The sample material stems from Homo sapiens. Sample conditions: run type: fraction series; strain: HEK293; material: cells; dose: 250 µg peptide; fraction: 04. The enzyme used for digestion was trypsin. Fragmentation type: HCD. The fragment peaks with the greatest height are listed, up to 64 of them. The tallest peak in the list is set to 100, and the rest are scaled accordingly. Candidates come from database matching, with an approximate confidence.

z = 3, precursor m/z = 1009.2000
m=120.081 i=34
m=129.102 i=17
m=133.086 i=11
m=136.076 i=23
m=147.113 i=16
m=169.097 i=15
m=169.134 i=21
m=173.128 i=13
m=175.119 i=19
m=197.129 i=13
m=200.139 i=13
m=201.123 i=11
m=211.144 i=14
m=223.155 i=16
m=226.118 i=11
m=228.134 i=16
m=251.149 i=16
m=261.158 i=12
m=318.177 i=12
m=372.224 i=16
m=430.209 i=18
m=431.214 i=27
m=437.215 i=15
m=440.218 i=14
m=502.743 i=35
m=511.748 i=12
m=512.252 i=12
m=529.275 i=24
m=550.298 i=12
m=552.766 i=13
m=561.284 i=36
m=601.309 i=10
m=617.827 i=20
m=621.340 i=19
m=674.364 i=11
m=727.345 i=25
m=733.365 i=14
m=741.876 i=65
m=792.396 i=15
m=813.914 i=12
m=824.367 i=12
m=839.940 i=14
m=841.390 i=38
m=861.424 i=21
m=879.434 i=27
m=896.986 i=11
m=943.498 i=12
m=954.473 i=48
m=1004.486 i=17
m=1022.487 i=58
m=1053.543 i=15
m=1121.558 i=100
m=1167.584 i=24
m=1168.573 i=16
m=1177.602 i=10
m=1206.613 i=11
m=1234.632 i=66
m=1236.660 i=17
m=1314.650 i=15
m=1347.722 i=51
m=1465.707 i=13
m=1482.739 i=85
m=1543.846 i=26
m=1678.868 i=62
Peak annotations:
147.113	y1
261.158	y2
318.177	y3
727.345	y8
841.390	y9
954.473	y10
1053.543	y11
1167.584	y12
1314.650	y13
1482.739	y15
741.876	y15 2+
1678.868	y17
839.940	y17 2+
251.149	b2
226.118	b4 2+
1121.558	b11
561.284	b11 2+
1234.632	b12
617.827	b12 2+
1347.722	b13
674.364	b13 2+
1543.846	b15
129.102	y1-H2O
824.367	y9-NH3
1465.707	y15-NH3
733.365	y15-NH3 2+
552.766	b11-NH3 2+
223.155	a2
169.097	internal PA
169.134	internal PV-CO
197.129	internal PV
200.139	internal IN-CO
211.144	internal LP
228.134	internal IN
430.209	internal PAFN
529.275	internal PAFNV
120.081	F immonium
Shortlist:
* HIAQ[Deamidated]LAGNSDLILPVPAFNVINGGSHAGNK (55%)
* HIAQLAGN[Deamidated]SDLILPVPAFNVINGGSHAGNK (40%)
The peaks do not settle the modification site.
From protein: Gamma-enolase (ENO2, P09104); Organism: Homo sapiens; Measured neutral mass: 3024.578 Da